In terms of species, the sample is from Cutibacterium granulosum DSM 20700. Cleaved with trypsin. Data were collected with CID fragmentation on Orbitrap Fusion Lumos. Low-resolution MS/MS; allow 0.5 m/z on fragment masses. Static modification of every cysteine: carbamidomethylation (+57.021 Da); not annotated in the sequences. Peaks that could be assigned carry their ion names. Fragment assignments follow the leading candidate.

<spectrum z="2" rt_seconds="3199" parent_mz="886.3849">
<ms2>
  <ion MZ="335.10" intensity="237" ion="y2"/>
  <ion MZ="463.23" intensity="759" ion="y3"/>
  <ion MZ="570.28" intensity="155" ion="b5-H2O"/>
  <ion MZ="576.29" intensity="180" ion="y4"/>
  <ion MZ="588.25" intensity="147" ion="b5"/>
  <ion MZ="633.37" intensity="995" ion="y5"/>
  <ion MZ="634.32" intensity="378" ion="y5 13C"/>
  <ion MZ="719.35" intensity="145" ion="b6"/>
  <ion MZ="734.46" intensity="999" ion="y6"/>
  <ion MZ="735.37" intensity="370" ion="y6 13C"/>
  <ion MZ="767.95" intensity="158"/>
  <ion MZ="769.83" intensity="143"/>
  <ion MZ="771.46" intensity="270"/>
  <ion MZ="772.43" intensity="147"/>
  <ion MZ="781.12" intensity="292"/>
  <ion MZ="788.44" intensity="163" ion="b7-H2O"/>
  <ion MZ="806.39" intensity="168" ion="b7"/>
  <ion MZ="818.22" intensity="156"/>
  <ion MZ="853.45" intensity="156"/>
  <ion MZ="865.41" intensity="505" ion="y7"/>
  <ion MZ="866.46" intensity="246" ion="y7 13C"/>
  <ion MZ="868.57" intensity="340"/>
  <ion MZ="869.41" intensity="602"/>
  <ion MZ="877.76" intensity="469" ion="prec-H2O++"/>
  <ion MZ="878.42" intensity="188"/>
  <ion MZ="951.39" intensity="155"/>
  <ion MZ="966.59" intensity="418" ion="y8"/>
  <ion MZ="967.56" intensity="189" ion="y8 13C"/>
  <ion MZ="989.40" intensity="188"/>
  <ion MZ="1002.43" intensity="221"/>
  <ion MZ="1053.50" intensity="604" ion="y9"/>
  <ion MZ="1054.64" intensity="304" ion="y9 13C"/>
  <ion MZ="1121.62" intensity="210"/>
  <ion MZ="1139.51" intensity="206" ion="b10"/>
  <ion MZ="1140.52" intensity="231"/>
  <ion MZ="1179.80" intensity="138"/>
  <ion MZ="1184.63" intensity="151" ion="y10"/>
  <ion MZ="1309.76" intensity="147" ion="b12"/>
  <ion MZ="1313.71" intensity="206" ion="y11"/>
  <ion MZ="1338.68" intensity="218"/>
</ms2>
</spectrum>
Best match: ESLEEMSTMTGLQCR
Probability correct: 99%
Lower-ranked matches: -
Modifications: only the fixed ones
Chemical formula: C69H118N20O28S3
Monoisotopic mass: 1770.7587 Da
Matched intensity: 68%
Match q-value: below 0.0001
Neutral mass: 1770.755 Da